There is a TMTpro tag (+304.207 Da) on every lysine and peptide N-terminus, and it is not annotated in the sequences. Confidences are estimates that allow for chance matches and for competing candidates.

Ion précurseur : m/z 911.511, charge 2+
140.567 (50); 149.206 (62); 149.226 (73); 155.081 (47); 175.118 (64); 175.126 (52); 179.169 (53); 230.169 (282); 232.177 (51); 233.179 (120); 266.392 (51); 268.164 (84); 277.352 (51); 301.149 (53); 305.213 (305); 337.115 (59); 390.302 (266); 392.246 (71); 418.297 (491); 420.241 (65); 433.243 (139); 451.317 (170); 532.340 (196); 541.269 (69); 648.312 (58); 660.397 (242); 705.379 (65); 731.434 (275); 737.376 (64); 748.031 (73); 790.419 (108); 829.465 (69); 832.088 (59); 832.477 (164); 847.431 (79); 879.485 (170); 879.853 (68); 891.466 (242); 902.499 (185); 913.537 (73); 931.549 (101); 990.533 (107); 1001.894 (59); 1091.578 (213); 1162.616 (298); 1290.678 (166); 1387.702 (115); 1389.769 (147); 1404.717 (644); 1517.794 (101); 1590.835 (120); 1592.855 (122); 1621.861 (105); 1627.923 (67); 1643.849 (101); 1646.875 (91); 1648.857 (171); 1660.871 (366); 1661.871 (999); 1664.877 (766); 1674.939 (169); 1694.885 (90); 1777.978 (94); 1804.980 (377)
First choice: LNQATVTSNRPGLF (confidence 0.99)
PTMs: only the fixed ones
Molecular formula: C74[13C]7H133N21[15N]2O24
Theoretical neutral mass: 1821.0069 Da
Bond coverage: 8 of 13
Measured neutral mass: 1821.007 Da
Termini: one end was not made by the enzyme
Order not shown by the fragments: S8-R10, P11-F14
Ions assigned:
268.16: int. PGL
301.15: int. QAT
305.21: tag ion
390.30: a1
418.30: b1
433.24: y4
532.34: b2
660.40: b3
731.43: b4
790.42: y7
832.48: b5
891.47: y8
902.50: parent-H2O²⁺
913.54: b6-H2O
931.55: b6
990.53: y9
1091.58: y10
1162.62: y11
1290.68: y12
1387.70: y13-NH3
1389.77: b10
1404.72: y13

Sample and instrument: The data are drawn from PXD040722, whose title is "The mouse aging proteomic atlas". The origin of the sample is Mus musculus. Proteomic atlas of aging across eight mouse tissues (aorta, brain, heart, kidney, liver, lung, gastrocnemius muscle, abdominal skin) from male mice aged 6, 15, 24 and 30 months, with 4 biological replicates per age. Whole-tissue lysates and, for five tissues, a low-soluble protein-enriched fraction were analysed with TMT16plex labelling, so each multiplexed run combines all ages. Sample conditions: strain: C57BL/6J; genotype: wild type; mixed in run: ages 6, 15, 24 and 30 months. Proteins were proteolysed with trypsin. The mass spectrometer was Orbitrap Fusion Lumos.